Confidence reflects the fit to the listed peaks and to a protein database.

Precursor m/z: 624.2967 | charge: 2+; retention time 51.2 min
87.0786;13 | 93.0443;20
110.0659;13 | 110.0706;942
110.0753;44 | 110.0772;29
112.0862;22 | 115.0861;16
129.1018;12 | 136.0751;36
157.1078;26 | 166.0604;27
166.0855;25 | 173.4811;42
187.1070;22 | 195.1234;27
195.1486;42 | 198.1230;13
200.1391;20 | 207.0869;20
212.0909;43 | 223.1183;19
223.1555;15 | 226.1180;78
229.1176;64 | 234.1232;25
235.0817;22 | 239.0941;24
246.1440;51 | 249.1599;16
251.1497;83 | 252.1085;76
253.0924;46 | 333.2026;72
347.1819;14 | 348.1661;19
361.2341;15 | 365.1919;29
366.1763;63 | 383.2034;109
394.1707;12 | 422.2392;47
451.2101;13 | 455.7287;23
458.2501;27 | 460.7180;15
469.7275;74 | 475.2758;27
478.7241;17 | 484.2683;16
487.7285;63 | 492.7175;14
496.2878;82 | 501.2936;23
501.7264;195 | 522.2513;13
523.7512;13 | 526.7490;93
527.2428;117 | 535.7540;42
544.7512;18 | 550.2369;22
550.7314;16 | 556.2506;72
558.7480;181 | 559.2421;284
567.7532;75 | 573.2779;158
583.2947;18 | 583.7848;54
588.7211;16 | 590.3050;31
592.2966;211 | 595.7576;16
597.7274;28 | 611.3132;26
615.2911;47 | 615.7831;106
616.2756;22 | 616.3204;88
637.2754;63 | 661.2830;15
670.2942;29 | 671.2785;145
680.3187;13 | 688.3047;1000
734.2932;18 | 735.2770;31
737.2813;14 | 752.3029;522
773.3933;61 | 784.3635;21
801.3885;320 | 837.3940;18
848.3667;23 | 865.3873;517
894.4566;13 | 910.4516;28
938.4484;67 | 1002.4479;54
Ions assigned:
mz,ion
246.1440,y2
383.2034,y3
496.2878,y4
611.3132,y5
451.2101,b3
522.2513,b4
637.2754,b5
752.3029,b6
865.3873,b7
1002.4479,b8
501.7264,b8^2
558.7480,b9^2
229.1176,y2-17
365.1919,y3-18
366.1763,y3-17
458.2501,b4-64
573.2779,b5-64
688.3047,b6-64
734.2932,b6-18
735.2770,b6-17
801.3885,b7-64
848.3667,b7-17
938.4484,b8-64
492.7175,b8-18^2
550.2369,b9-17^2
837.3940,a7
592.2966,precursor-64^2
615.2911,precursor-18^2
615.7831,precursor-17^2
223.1555,internal LH-28
251.1497,internal LH
252.1085,internal HN
110.0706,H immonium
112.0862,R-17 immonium
First choice: RM(ox)FADDLHNL
Probability correct: 99%
Theoretical neutral mass: 1246.5765 Da
Matched intensity: 67%
Cleavages seen: 7 of 9
Protein match: Large ribosomal subunit protein mL51 (MRPL51, Q4U2R6)
Protein positions: 101-110
Organism: Homo sapiens
Stretches of unproven order: R1-F3

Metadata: The sample was prepared from Homo sapiens. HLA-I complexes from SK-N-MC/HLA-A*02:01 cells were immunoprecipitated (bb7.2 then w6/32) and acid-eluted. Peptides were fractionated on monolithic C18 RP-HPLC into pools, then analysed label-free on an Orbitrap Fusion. Recorded for this sample: run type: fraction series; strain: SK-N-MC expressing HLA-A*02:01; material: cells; health: Ewing sarcoma; treatment: interferon gamma; dose: 100 IU/mL; time: 24 h; extract: HLA class I peptides (bb7.2 immunoprecipitation); fraction: 2. There was no protease digestion in this experiment. Fragmentation: HCD; instrument: Orbitrap Fusion.